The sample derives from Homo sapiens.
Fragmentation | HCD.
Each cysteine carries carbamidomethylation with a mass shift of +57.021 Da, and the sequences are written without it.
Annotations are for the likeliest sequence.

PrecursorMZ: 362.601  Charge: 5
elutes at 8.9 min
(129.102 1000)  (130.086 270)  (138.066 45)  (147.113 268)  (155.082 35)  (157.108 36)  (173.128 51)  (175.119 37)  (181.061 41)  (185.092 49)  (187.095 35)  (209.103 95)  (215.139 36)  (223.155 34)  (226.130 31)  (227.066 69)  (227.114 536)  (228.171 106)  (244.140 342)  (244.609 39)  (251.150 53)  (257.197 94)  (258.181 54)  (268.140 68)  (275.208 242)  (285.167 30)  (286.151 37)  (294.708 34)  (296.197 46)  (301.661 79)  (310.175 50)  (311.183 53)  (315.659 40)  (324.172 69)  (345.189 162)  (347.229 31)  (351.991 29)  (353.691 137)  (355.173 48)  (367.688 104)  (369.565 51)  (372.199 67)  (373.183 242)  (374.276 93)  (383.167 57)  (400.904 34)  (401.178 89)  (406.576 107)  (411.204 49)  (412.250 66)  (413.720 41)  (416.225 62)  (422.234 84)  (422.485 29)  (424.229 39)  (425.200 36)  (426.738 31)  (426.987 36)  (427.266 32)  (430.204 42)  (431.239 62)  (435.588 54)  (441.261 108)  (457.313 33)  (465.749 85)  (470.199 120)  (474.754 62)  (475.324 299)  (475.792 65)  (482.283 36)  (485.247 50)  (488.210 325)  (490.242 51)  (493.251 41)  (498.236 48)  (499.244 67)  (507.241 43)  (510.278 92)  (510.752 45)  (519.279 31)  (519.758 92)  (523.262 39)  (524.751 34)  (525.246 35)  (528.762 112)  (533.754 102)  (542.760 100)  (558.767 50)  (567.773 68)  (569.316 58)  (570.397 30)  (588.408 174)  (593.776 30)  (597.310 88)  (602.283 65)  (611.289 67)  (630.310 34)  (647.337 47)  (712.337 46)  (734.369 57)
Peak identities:
y1+ +K: 147.11
y2+ +K: 275.21
y3+ +V: 374.28
y4+ +T: 475.32
y5+ +L: 588.41
y5++: 294.71
y8++ +GAH: 427.27
y9++ +P: 475.79
y10+++ +R: 369.57
y11+++ +Q: 412.25
y12+++ +S: 441.26
b2+ +SR: 244.14
b3+ +E: 373.18
b3++: 187.10
b4+ +D: 488.21
b4++: 244.61
b7++ +SQR: 430.20
b9++ +PG: 507.24
b10++ +A: 542.76
b11++ +H: 611.29
y1-H2O+: 129.10
y1-NH3+: 130.09
y2-H2O+: 257.20
y2-NH3+: 258.18
y4-H2O+: 457.31
y5-H2O+: 570.40
b2-H2O+: 226.13
b2-NH3+: 227.11
b3-H2O+: 355.17
b4-H2O+: 470.20
b9-H2O++: 498.24
b10-H2O++: 533.75
b11-H2O++: 602.28
a3+: 345.19
internal PG: 155.08
internal AH: 209.10
internal LT: 215.14
internal HL-CO: 223.16
internal VK: 228.17
internal HL: 251.15
internal RE-H2O: 268.14
internal QR: 285.17
internal RE: 286.15
internal RPG: 311.18
internal SQR: 372.20
internal RED-H2O: 383.17
internal RED: 401.18
Candidates: {"SREDSQRPGAHLTVKK": "99%"}
Molecular formula: C75H129N27O25; Theoretical neutral mass: 1807.9653 Da; Cleavages seen: 14 of 15; Neutral mass: 1807.969 Da; Order not shown by the fragments: S1-R2